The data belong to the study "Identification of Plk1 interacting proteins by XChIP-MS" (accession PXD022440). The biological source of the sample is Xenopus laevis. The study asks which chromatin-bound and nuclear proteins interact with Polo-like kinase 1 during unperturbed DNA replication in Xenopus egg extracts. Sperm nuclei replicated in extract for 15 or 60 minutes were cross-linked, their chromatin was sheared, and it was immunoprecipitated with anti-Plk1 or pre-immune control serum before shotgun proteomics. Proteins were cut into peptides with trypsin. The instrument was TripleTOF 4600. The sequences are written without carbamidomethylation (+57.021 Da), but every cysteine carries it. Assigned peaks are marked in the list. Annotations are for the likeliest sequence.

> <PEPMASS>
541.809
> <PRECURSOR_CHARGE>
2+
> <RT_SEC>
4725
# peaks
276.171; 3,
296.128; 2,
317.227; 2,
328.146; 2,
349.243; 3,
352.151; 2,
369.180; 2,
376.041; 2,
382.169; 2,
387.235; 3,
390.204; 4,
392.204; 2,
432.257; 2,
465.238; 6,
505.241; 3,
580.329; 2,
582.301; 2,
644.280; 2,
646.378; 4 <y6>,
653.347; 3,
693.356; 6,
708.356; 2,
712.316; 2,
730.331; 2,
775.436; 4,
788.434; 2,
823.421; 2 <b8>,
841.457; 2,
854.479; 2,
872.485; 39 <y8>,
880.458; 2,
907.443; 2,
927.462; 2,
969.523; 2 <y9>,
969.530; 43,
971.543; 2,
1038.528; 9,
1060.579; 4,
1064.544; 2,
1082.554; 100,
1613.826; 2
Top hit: IPPETLDGLK
Reliability: 90%
Could also be: n/a
Molecular formula: C49H83N11O16
Monoisotopic mass: 1081.6019 Da
Matched intensity: 17%
Bonds covered: 4 of 9
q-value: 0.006
Measured neutral mass: 1081.603 Da
Order taken from the database: P3-E4, T5-G8, L9-K10